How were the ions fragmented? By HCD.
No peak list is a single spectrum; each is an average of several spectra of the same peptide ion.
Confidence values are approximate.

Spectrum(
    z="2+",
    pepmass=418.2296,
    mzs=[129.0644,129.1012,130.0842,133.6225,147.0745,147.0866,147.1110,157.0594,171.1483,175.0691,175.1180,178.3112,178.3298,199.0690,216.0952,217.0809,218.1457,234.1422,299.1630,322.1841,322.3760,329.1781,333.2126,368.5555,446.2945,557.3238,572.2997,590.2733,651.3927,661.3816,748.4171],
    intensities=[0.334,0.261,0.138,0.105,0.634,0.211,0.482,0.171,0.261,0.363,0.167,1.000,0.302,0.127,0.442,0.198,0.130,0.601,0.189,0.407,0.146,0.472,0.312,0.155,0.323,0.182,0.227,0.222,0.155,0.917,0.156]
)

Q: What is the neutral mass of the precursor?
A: It is 834.445 Da, since (m/z − 1.00728) × 2 gives that value.

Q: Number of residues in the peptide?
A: Its length is 8 residues.

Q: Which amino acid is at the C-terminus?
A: Lysine, i.e. K.

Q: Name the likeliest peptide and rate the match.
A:
1) SSSQIVSK [near certain, 99%]

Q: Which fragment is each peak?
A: y6 = 661.3816, a2 = 147.0745, y2 = 234.1422, y1 = 147.1110, int(SQI) = 329.1781, int(SQ) = 216.0952, y6-H2O++ = 322.1841, b2 = 175.0691, y4 = 446.2945, y3 = 333.2126, y1-H2O = 129.1012, y5-NH3 = 557.3238, b2-H2O = 157.0594, y7 = 748.4171, y1-NH3 = 130.0842